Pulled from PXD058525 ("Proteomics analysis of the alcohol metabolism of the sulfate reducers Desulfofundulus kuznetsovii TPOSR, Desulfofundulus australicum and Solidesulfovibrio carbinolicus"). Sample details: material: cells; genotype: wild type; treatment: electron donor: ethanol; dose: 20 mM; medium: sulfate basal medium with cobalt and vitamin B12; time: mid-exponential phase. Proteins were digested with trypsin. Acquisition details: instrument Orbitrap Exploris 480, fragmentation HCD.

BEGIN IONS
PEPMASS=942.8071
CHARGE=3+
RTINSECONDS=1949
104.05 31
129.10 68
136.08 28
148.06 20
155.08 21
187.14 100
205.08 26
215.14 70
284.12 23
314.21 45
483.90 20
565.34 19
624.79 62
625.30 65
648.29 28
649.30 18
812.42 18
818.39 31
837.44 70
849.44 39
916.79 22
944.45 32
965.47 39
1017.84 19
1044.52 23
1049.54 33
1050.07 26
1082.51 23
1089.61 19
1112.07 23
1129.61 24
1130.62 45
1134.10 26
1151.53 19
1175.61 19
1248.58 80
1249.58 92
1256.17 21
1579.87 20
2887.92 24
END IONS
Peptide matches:
- TIVLAYKLDASGMSQPGEFGIDKEAGE | 0.90
Modifications: none
Formula: C124H196N30O43S
Precursor error: +7.1 ppm
Share of listed intensity explained: 54%
Bonds covered: 9 of 26
Neutral mass: 2825.399 Da
Order not shown by the fragments: T1-I2, L4-Q15, G17-E18, G20-I21, D22-A25
Peak labels:
- 148.06: y1 +E
- 205.08: y2 +G
- 648.29: y6
- 818.39: y8 +GI
- 965.47: y9 +F
- 1151.53: y11 +GE
- 1248.58: y12 +P
- 624.79: y12++
- 215.14: b2 +TI
- 314.21: b3 +V
- 187.14: a2
- 155.08: int PG
- 284.12: int PGE
- 104.05: Imm-M
- 136.08: Imm-Y
- 625.30: y12++ iso1
- 1249.58: y12 iso1